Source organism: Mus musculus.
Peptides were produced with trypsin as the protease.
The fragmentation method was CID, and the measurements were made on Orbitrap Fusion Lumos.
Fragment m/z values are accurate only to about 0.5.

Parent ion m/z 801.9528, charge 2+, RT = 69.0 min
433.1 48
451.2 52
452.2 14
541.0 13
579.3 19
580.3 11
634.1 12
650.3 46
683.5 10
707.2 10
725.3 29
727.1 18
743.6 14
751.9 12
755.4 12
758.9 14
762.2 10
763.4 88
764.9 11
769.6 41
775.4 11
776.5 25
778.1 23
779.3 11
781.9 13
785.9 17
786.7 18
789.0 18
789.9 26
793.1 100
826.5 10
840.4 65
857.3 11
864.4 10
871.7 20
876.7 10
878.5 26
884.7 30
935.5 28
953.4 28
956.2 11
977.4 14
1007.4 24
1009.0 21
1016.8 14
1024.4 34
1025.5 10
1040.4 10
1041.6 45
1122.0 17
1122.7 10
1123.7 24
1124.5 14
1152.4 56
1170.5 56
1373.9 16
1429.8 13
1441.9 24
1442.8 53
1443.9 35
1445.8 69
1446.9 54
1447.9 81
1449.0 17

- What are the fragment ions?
  y1 +K(+304.21) 451.2
y2 +Q 579.3
y3 +A 650.3
y4 +I 763.4
y5 +D 878.5
y6 +E 1007.4
y7 +Y 1170.5
b1 +(+304.21)-Q 433.1
b3 +YE 725.3
b4 +D 840.4
b5 +I 953.4
b6 +A 1024.4
b7 +Q 1152.4
p-H2O(2+) 793.1
y1 isotope 452.2
b6 isotope 1025.5

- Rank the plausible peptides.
  (+304.21)-QYEDIAQK(+304.21), 99%

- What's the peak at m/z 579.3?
  For m/z 579.3, the assignment is y2: the last 2 residues (QK), charge 1+.

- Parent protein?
  Keratin, type II cytoskeletal 2 oral (Krt76, Q3UV17), residues 344 to 351 (other genes whose proteins hold it: 1).

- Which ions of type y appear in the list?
  y1, y2, y3, y4, y5, y6 and y7.

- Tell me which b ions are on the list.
  b1, b3, b4, b5, b6 and b7.